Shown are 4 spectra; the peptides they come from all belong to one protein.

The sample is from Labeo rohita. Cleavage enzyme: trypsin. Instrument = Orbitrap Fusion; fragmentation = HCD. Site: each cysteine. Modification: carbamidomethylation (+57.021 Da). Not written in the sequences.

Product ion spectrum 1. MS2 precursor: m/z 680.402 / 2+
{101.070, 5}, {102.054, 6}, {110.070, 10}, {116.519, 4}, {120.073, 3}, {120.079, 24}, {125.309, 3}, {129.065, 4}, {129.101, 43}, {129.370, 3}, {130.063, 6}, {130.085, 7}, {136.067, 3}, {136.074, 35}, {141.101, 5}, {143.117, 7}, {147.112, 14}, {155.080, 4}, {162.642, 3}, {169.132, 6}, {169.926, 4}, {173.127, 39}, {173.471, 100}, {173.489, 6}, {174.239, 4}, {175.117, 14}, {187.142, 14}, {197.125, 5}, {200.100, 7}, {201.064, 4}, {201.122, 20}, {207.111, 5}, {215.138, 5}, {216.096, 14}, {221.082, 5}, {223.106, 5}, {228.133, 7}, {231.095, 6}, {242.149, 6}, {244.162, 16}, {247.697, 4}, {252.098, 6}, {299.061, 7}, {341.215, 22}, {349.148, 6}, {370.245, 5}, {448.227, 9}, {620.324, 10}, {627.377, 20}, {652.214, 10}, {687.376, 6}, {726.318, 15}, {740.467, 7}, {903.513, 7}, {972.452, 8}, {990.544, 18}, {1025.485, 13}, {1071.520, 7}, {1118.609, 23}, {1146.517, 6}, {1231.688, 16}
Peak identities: 175.117 = y1; 627.377 = y5; 740.467 = y6; 903.513 = y7; 990.544 = y8; 1118.609 = y9; 1231.688 = y10; 370.245 = b3; 620.324 = b5; 101.070 = immonium Q; 102.054 = immonium E; 136.074 = immonium Y
First choice: KLQSYLPEIIR (0.99)

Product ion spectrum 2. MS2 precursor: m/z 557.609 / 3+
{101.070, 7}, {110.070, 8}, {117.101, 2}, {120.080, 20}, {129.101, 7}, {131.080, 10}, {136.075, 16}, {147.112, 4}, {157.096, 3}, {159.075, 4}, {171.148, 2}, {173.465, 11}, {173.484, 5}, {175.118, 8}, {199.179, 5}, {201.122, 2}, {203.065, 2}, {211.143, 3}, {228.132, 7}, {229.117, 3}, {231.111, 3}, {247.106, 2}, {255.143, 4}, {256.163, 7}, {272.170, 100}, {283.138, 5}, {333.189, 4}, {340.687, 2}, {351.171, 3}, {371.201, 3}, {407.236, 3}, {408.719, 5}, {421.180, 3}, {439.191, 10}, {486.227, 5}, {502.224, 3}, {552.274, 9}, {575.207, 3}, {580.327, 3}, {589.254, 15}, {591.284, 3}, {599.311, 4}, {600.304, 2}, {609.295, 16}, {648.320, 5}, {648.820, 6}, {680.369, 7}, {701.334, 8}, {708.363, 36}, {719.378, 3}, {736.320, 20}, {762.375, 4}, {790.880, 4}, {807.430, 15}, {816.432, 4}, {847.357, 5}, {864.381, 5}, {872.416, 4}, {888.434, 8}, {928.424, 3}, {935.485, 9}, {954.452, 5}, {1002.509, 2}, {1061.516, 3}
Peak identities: 175.118 = y1; 272.170 = y2; 502.224 = y4; 589.254 = y5; 736.320 = y6; 864.381 = y7; 203.065 = b2; 439.191 = b4; 552.274 = b5; 609.295 = b6; 708.363 = b7; 807.430 = b8; 935.485 = b9; 255.143 = y2-NH3; 847.357 = y7-NH3; 421.180 = b4-H2O; 591.284 = b6-H2O; 680.369 = a7; 129.101 = int(GV-CO); 157.096 = int(GV); 228.132 = int(VQ); 256.163 = int(GVV); 407.236 = int(VHIG); 101.070 = immonium Q; 110.070 = immonium H; 120.080 = immonium F
First choice: DSVHIGVVQFSDDPR (0.99)

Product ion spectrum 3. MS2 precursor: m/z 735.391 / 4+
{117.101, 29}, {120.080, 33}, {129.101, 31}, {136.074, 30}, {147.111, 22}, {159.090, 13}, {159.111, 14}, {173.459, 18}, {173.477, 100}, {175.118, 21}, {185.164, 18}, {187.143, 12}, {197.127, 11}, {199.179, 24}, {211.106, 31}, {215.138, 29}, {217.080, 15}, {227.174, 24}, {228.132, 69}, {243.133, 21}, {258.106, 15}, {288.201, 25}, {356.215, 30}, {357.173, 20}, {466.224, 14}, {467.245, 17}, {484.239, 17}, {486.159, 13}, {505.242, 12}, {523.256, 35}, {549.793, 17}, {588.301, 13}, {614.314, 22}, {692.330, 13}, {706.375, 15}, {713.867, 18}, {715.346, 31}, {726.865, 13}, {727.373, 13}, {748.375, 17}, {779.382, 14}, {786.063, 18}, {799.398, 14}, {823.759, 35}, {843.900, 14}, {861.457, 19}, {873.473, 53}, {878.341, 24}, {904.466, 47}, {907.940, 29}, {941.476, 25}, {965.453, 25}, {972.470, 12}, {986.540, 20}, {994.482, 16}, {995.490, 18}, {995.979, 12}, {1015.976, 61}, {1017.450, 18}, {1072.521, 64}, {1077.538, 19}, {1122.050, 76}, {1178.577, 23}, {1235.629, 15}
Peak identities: 175.118 = y1; 288.201 = y2; 549.793 = y9²⁺; 614.314 = y10²⁺; 843.900 = y14²⁺; 907.940 = y15²⁺; 965.453 = y16²⁺; 1015.976 = y17²⁺; 1072.521 = y18²⁺; 715.346 = y18³⁺; 1122.050 = y19²⁺; 748.375 = y19³⁺; 786.063 = y20³⁺; 823.759 = y21³⁺; 861.457 = y22³⁺; 904.466 = y23³⁺; 228.132 = b2; 357.173 = b3; 211.106 = b2-NH3; 187.143 = int(IT-CO); 197.127 = int(IT-H2O); 199.179 = int(IL-CO); 215.138 = int(IT); 217.080 = int(TD); 227.174 = int(IL); 243.133 = int(EI); 258.106 = int(QE); 356.215 = int(EIL)
First choice: VQEILIVITDKESQDEVREPAEELR (0.99)

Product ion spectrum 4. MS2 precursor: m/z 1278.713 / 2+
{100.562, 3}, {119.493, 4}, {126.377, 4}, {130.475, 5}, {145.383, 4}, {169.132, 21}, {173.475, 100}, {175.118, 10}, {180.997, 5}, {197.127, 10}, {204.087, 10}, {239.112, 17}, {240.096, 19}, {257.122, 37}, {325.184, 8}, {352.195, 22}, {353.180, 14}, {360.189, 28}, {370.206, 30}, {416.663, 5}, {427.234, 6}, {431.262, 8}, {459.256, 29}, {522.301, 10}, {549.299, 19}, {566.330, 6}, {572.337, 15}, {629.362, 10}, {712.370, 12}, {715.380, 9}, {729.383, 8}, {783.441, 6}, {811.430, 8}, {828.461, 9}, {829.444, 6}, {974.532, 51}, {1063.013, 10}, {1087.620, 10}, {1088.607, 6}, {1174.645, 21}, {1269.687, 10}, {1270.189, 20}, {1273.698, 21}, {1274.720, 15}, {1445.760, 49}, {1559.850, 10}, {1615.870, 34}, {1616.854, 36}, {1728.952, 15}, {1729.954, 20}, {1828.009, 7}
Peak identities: 175.118 = y1; 522.301 = y4; 974.532 = y8; 1087.620 = y9; 1174.645 = y10; 1273.698 = y11; 1445.760 = y13; 1615.870 = y15; 1728.952 = y16; 1828.009 = y17; 257.122 = b2; 370.206 = b3; 566.330 = b5; 729.383 = b6; 828.461 = b7; 239.112 = b2-H2O; 240.096 = b2-NH3; 352.195 = b3-H2O; 353.180 = b3-NH3; 549.299 = b5-NH3; 712.370 = b6-NH3; 811.430 = b7-NH3; 1269.687 = parent-H2O²⁺; 1270.189 = parent-NH3²⁺; 169.132 = int(PV-CO); 197.127 = int(PV); 360.189 = int(PVY); 459.256 = int(PVYV); 572.337 = int(PVYVI); 629.362 = int(PVYVIG); 1729.954 = y16 isotope
First choice: QQIPVYVIGIGDVSLPQLNYIAR (0.99)

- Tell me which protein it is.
  Collagen alpha-6(VI) chain (H4Q32_017381, A0ABQ8LZM1).